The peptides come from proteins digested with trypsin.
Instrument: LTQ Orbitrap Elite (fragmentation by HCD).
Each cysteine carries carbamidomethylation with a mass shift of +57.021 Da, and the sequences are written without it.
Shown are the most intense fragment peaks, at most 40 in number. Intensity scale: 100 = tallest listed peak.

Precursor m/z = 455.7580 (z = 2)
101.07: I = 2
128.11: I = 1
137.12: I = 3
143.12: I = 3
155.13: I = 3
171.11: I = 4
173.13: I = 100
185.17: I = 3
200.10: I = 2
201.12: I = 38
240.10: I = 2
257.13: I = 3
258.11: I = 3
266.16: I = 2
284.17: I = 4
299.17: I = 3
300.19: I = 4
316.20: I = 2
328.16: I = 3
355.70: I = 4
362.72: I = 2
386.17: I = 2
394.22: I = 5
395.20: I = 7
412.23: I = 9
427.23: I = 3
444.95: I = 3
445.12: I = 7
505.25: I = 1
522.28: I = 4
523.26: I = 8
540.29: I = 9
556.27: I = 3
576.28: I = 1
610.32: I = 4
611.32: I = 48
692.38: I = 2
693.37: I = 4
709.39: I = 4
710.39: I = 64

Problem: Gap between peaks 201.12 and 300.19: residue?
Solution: The gap is 99.07, which matches valine (V), residue mass 99.07.

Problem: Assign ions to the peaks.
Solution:
- 101.07: Imm-Q
- 137.12: y(1)-H2O
- 143.12: internal-VA-CO
- 155.13: y(1)
- 171.11: internal-VA
- 173.13: a(2)
- 200.10: internal-AQ
- 201.12: b(2)
- 240.10: internal-QE-H2O
- 257.13: internal-QQ
- 258.11: internal-QE
- 266.16: y(2)-H2O
- 284.17: y(2)
- 299.17: internal-VAQ
- 300.19: b(3)
- 328.16: internal-AQQ
- 355.70: y(6)²⁺
- 386.17: internal-QQE
- 394.22: y(3)-H2O
- 395.20: y(3)-NH3
- 412.23: y(3)
- 427.23: internal-VAQQ
- 522.28: y(4)-H2O
- 523.26: y(4)-NH3
- 540.29: y(4)
- 610.32: b(6)-NH3
- 611.32: y(5)
- 692.38: y(6)-H2O
- 693.37: y(6)-NH3
- 710.39: y(6)

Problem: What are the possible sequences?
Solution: SLVAQQEK(+8) (near certain)

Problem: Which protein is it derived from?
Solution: Thiol:disulfide interchange protein DsbA (dsbA, P0AEG5), residues 152 to 159.